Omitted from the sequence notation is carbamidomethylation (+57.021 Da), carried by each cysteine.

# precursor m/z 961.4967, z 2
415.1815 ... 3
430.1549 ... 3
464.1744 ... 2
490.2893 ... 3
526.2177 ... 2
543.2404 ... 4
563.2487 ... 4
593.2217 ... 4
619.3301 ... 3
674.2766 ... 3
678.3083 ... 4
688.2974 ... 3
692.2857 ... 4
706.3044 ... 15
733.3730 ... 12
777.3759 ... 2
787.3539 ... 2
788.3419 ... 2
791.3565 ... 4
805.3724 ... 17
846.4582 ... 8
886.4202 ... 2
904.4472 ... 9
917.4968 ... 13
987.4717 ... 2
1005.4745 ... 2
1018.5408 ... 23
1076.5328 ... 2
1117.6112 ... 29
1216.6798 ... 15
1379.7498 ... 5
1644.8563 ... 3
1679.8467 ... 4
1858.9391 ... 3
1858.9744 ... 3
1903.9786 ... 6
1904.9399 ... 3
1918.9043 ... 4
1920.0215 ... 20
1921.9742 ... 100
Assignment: IEGDQYVVTAINETLEK
P(correct): 99%
Alternative assignments: none
PTMs: none
Elemental formula: C84H136N20O31
Explained intensity: 81%
Bond coverage: 11 of 16
Order not shown by the fragments: I1-E2, G3-D4, T14-K17
Explained peaks: 415.1815: b4, 430.1549: int(EGDQ), 464.1744: int(GDQY), 490.2893: y4, 526.2177: b5-NH3, 543.2404: b5, 619.3301: y5, 678.3083: a6, 688.2974: b6-H2O, 706.3044: b6, 733.3730: y6, 777.3759: a7, 788.3419: b7-NH3, 805.3724: b7, 846.4582: y7, 904.4472: b8, 917.4968: y8, 987.4717: b9-H2O, 1018.5408: y9, 1076.5328: b10, 1117.6112: y10, 1216.6798: y11, 1379.7498: y12, 1679.8467: y15, 1921.9742: p

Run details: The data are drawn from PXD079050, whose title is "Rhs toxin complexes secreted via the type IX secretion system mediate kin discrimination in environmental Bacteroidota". This sample is of Chryseobacterium nematophagum origin. Sample conditions: material: culture supernatant (secreted proteins); time: overnight culture; extract: TCA precipitation. Protein digestion was performed with trypsin. The mass spectrometer used for acquisition was timsTOF HT.